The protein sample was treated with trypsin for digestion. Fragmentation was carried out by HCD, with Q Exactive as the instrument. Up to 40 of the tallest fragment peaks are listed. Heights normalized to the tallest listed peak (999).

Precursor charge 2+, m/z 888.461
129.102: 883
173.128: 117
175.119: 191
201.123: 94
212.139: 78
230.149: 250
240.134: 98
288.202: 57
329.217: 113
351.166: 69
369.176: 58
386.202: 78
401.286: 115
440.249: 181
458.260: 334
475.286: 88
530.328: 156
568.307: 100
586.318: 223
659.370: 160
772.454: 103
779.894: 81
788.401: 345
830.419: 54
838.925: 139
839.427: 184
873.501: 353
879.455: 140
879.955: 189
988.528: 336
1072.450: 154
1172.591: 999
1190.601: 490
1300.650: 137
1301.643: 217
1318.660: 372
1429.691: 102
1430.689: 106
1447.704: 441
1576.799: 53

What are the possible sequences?
  VTKEQW(+15.99)DTIEELIR	90%

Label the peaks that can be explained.
  175.119 y1
  288.202 y2
  401.286 y3
  530.328 y4
  659.370 y5
  772.454 y6
  873.501 y7
  988.528 y8
  1190.601 y9
  1318.660 y10
  1447.704 y11
  838.925 y13^2
  201.123 b2
  329.217 b3
  458.260 b4
  586.318 b5
  1172.591 y9-H2O
  1300.650 y10-H2O
  1301.643 y10-NH3
  1429.691 y11-H2O
  779.894 y12-NH3^2
  830.419 y13-NH3^2
  440.249 b4-H2O
  568.307 b5-H2O
  173.128 a2
  879.455 p-H2O^2
  879.955 p-NH3^2
  212.139 int TK-H2O
  230.149 int TK
  386.202 int KEQ
  839.427 y13^2+i
  1430.689 y11-H2O+i

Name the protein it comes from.
2,4-dienoyl-CoA reductase [(3E)-enoyl-CoA-producing], mitochondrial (DECR1, Q16698), residues 317 to 330.

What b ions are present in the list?
b2, b3, b4 and b5.

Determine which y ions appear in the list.
y1, y2, y3, y4, y5, y6, y7, y8, y9, y10, y11 and y13.

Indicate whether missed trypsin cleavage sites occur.
1: after K3.